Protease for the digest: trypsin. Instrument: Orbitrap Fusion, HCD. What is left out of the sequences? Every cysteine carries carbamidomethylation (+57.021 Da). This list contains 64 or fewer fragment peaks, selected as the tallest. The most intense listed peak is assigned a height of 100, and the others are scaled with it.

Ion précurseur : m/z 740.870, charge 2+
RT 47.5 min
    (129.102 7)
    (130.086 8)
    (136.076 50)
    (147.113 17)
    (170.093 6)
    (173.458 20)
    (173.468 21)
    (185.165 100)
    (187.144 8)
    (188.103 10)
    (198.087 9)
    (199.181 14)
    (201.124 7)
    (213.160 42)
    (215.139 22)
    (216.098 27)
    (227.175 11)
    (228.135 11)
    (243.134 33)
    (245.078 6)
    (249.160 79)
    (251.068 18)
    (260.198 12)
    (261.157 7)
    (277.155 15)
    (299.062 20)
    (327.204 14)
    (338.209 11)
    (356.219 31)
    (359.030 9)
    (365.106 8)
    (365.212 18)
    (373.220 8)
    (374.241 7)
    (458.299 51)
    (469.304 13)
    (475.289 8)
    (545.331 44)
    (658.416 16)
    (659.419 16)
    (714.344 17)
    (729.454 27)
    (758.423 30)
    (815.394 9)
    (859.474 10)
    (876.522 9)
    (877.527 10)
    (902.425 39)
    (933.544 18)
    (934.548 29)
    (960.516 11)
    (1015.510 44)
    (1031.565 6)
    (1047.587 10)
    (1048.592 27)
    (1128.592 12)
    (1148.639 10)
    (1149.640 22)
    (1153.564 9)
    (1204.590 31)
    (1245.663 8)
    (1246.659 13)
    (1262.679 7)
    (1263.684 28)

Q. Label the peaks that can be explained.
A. 249.16 a2+; 136.08 imm Y; 1204.59 y10+; 758.42 y6+; 147.11 y1+; 277.16 b2+; 960.52 y8+; 859.47 y7+; 475.29 y4+; 130.09 y1-NH3+; 129.10 y1-H2O+; 374.24 y3+; 261.16 y2+

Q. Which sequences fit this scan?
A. YIDETTPWTLNK 0.99

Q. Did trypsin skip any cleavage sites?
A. Zero.